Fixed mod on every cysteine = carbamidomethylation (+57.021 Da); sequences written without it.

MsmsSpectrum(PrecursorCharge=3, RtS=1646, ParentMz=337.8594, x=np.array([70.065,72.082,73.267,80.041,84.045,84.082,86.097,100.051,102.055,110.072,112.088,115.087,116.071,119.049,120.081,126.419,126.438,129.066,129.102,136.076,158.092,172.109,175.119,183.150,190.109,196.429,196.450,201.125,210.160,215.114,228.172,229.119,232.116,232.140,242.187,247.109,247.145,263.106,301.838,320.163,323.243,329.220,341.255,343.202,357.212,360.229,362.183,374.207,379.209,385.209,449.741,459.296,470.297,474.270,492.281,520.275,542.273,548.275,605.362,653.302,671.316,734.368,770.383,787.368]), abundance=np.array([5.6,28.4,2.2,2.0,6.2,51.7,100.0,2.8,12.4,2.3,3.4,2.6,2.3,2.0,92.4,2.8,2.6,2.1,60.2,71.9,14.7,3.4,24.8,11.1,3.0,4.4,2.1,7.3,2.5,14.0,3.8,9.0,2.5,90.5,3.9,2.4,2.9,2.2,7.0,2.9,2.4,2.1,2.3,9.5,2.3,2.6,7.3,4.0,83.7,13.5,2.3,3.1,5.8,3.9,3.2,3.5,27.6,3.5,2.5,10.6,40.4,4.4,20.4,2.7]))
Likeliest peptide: IKVEYFGR (confidence 99%)
Mods: none; Chemical formula: C48H74N12O12; Mass error: +1.4 ppm; Backbone bonds with an ion: 7 of 7; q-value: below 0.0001; Taxon: Sordaria macrospora; Residues the ladder does not order: none
Peaks accounted for: 175.12 (y1) | 232.14 (y2) | 379.21 (y3) | 190.11 (y3++) | 542.27 (y4) | 671.32 (y5) | 770.38 (y6) | 449.74 (y7++) | 242.19 (b2) | 341.26 (b3) | 470.30 (b4) | 158.09 (y1-NH3) | 215.11 (y2-NH3) | 362.18 (y3-NH3) | 653.30 (y5-H2O) | 323.24 (b3-H2O) | 201.13 (int(VE-CO)) | 228.17 (int(KV)) | 229.12 (int(VE)) | 357.21 (int(KVE)) | 520.28 (int(KVEY)) | 72.08 (imm(V)) | 84.05 (imm(E-H2O)) | 84.08 (imm(K-NH3)) | 86.10 (imm(L/I)) | 102.06 (imm(E)) | 112.09 (imm(R-NH3)) | 120.08 (imm(F)) | 136.08 (imm(Y))

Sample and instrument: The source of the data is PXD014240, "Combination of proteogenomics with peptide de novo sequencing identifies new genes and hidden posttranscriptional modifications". The sample comes from Sordaria macrospora. Recorded for this sample: strain: R19027 (wild type); genotype: wild type; genome: PRJNA391581; material: mycelium; time: 7 days; medium: BMM liquid medium; method: trypsin digestion, pH 8. Cleaved with trypsin.